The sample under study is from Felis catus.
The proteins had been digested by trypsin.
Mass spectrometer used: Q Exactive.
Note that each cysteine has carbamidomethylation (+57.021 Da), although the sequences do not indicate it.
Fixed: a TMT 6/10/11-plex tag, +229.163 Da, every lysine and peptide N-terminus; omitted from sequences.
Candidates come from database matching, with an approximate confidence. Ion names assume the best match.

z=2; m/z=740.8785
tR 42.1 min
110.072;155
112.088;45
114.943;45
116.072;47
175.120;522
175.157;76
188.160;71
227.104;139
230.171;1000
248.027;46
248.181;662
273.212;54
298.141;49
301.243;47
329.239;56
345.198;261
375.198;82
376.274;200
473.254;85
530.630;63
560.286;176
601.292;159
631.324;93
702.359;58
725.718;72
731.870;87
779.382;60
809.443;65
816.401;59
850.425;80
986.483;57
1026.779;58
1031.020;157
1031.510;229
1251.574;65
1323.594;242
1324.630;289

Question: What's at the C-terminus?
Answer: Lysine (K)

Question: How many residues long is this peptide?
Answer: Residues: 9.

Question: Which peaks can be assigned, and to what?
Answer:
- 376.274: y1 +K
- 779.382: y4 +NCE
- 850.425: y5 +A
- 345.198: b1 +D
- 473.254: b2 +Q
- 560.286: b3 +S
- 631.324: b4 +A
- 702.359: b5 +A
- 816.401: b6 +N
- 731.870: parent-H2O^2
- 230.171: cleaved tag

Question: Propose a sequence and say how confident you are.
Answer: DQSAANCEK
Confidence in the match: very strong, 99%

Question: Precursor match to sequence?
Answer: We calculate m/z 740.8769, so the error is +2.1 ppm.